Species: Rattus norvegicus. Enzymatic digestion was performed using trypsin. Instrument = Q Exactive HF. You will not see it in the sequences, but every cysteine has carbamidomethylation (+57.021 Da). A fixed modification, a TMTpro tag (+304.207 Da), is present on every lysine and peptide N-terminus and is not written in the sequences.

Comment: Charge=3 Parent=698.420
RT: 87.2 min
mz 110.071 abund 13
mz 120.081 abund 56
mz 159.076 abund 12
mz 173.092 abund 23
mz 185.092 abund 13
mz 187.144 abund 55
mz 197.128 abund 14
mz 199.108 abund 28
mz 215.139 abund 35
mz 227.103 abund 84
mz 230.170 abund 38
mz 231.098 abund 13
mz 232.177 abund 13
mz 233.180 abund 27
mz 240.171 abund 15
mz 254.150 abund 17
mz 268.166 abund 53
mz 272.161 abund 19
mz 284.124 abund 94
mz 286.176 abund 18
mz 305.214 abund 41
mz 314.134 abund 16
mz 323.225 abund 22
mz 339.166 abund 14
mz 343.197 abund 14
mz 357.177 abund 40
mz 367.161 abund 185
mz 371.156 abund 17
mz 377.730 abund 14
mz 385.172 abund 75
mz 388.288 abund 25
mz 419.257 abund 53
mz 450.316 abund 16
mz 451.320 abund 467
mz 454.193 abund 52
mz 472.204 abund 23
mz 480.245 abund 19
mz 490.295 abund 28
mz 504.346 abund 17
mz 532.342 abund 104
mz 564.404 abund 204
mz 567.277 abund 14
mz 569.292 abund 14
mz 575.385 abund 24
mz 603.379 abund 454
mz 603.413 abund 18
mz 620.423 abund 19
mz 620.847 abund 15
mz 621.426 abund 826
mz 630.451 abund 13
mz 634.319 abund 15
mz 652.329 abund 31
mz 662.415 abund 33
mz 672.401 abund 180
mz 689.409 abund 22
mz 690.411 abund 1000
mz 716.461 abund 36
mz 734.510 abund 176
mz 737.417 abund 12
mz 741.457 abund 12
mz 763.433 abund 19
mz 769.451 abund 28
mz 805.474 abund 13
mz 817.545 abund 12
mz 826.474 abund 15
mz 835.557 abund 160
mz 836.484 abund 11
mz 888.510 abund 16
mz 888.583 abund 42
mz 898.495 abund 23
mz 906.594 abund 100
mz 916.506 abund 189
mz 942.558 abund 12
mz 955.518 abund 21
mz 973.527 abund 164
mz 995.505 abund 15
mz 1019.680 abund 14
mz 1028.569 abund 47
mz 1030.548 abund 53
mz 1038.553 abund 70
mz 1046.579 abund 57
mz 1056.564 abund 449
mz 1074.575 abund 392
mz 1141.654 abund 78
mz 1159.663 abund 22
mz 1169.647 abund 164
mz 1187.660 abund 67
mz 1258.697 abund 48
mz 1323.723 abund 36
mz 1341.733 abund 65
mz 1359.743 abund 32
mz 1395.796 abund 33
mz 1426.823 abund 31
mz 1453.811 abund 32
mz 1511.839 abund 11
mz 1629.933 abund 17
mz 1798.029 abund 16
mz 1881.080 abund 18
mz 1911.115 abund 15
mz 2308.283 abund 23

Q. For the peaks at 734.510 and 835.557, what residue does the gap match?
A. Observed difference: 101.047. Matching residue: threonine (T). Residue mass: 101.048.

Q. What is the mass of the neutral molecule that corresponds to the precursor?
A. It comes to 2092.238 Da, via (m/z − 1.00728) × 3.

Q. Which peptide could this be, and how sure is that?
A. NLASPEGTLATLGLK [confident]

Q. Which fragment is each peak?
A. 159.076 int(AS) | 173.092 int(AT) | 185.092 int(SP) | 187.144 int(TL-CO) | 197.128 int(TL-H2O) | 199.108 int(PE-CO) | 215.139 int(TL) | 227.103 int(PE) | 254.150 int(LAS-H2O) | 268.166 int(TLA-H2O) | 272.161 int(LAS) | 284.124 int(PEG) | 286.176 int(TLA) | 305.214 cleaved tag | 314.134 int(SPE) | 343.197 int(GTLA) | 371.156 int(SPEG) | 385.172 int(ASPE) | 419.257 b1 | 451.320 y1 | 504.346 a2 | 532.342 b2 | 564.404 y2 | 569.292 int(PEGTLA) | 575.385 a3 | 603.379 b3 | 603.413 y3-H2O | 621.426 y3 | 662.415 a4 | 672.401 b4-H2O | 690.411 b4 | 734.510 y4 | 769.451 b5-H2O | 817.545 y5-H2O | 835.557 y5 | 888.510 a6 | 888.583 y6-H2O | 898.495 b6-H2O | 906.594 y6 | 916.506 b6 | 955.518 b7-H2O | 973.527 b7 | 1019.680 y7 | 1046.579 a8 | 1056.564 b8-H2O | 1074.575 b8 | 1159.663 a9 | 1169.647 b9-H2O | 1187.660 b9 | 1258.697 b10 | 1341.733 b11-H2O | 1359.743 b11 | 1511.839 b13-H2O

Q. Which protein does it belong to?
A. Dmx-like 2 (Dmxl2, F1M3W5), residues 1855 to 1869.